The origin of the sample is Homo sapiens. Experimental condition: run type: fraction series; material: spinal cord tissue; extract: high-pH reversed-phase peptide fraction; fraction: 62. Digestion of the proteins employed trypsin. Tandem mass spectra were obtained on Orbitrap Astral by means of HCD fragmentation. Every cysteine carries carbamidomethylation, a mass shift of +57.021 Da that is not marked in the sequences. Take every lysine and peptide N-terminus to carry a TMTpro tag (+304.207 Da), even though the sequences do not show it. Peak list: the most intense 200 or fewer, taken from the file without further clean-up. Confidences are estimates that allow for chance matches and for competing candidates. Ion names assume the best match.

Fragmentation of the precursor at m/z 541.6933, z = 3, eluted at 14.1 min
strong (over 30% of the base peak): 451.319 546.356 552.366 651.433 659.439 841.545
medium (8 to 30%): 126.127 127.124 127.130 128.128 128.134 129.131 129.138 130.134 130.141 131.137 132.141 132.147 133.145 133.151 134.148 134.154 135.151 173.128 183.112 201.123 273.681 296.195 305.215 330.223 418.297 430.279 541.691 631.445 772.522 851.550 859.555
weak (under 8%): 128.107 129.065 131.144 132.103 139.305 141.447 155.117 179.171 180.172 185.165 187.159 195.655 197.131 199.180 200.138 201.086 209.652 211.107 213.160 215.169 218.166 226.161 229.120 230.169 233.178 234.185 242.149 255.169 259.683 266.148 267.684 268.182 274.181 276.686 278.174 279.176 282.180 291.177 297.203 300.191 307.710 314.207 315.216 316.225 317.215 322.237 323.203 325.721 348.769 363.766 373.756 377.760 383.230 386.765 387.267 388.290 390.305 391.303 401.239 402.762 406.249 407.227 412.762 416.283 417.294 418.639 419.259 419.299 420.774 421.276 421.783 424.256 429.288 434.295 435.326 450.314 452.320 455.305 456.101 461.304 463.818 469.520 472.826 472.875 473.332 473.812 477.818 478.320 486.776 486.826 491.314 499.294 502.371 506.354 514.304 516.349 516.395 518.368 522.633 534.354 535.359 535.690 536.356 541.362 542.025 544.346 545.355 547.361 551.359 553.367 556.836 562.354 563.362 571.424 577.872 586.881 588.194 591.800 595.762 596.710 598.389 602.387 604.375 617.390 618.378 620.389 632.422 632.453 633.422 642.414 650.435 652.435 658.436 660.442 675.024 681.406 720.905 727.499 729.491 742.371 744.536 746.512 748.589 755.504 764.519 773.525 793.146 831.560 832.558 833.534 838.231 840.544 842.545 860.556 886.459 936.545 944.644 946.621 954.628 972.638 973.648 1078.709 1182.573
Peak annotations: 451.319 -> y1, 226.161 -> y1^2+, 552.366 -> y2, 276.686 -> y2^2+, 651.433 -> y3, 764.519 -> y4, 851.550 -> y5, 418.297 -> b1, 546.356 -> b2, 659.439 -> b3, 772.522 -> b4, 859.555 -> b5, 972.638 -> b6, 434.295 -> y1-NH3, 534.354 -> y2-H2O, 267.684 -> y2-H2O^2+, 633.422 -> y3-H2O, 317.215 -> y3-H2O^2+, 746.512 -> y4-H2O, 373.756 -> y4-H2O^2+, 833.534 -> y5-H2O, 946.621 -> y6-H2O, 473.812 -> y6-H2O^2+, 642.414 -> b3-NH3, 841.545 -> b5-H2O, 954.628 -> b6-H2O, 390.305 -> a1, 631.445 -> a3, 831.560 -> a5, 944.644 -> a6, 535.690 -> prec-H2O^3+, 541.691 -> prec^3+, 173.128 -> int. LS-CO, 183.112 -> int. LS-H2O, 185.165 -> int. LV-CO, 201.123 -> int. LS, 213.160 -> int. LV, 242.149 -> int. QL, 282.180 -> int. SLV-H2O, 296.195 -> int. LLS-H2O, 300.191 -> int. SLV, 314.207 -> int. LLS, 401.239 -> int. SLVT, 305.215 -> intact tag, 126.127 -> reporter ion, 127.124 -> reporter ion, 127.130 -> reporter ion, 128.128 -> reporter ion, 128.134 -> reporter ion, 129.131 -> reporter ion, 129.138 -> reporter ion, 130.134 -> reporter ion, 130.141 -> reporter ion, 131.137 -> reporter ion, 131.144 -> reporter ion, 132.141 -> reporter ion, 132.147 -> reporter ion, 133.145 -> reporter ion, 133.151 -> reporter ion, 134.148 -> reporter ion, 134.154 -> reporter ion, 135.151 -> reporter ion, 419.299 -> b1 isotope, 452.320 -> y1 isotope, 535.359 -> y2-H2O isotope, 542.025 -> prec^3+ isotope, 547.361 -> b2 isotope, 553.367 -> y2 isotope, 632.453 -> a3 isotope, 652.435 -> y3 isotope, 660.442 -> b3 isotope, 773.525 -> b4 isotope, 832.558 -> a5 isotope, 842.545 -> b5-H2O isotope, 860.556 -> b5 isotope, 973.648 -> b6 isotope
First choice: LQLLSLVTK (prob. 0.99)
Modifications: only the fixed ones
Elemental formula: C63[13C]14H137N13[15N]4O19
Monoisotopic mass: 1622.0628 Da
Mass error: -2.9 ppm
Bond coverage: 8 of 8
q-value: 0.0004
Measured neutral mass: 1622.058 Da
Stretches of unproven order: none